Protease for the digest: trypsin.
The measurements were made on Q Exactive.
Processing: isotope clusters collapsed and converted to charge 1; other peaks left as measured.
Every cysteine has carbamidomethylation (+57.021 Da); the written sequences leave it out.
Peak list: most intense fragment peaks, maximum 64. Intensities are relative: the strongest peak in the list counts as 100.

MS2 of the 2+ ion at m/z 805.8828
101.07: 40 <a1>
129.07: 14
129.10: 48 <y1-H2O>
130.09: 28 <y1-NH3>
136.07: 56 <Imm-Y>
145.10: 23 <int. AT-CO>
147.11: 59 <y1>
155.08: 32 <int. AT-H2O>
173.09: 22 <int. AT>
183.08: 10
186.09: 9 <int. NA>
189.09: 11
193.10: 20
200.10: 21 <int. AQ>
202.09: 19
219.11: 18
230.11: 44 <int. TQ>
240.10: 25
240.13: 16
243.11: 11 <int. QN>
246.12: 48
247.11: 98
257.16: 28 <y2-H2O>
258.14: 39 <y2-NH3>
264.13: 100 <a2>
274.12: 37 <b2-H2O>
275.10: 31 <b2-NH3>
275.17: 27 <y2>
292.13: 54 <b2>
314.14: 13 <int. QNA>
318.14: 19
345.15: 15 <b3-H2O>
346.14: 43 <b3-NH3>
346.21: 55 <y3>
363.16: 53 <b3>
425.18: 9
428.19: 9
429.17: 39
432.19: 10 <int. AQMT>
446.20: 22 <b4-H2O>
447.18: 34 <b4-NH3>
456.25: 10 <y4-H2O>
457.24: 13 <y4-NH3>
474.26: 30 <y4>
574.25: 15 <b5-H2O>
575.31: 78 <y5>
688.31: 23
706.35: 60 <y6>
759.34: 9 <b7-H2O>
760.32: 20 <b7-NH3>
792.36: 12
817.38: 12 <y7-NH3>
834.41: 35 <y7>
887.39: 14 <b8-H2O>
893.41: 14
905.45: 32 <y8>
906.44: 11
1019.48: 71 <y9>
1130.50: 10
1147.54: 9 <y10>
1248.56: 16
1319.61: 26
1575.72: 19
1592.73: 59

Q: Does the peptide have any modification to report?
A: No modification to report.

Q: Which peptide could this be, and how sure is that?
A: QYATQNAQMTQAQK
ID confidence: confident, 99%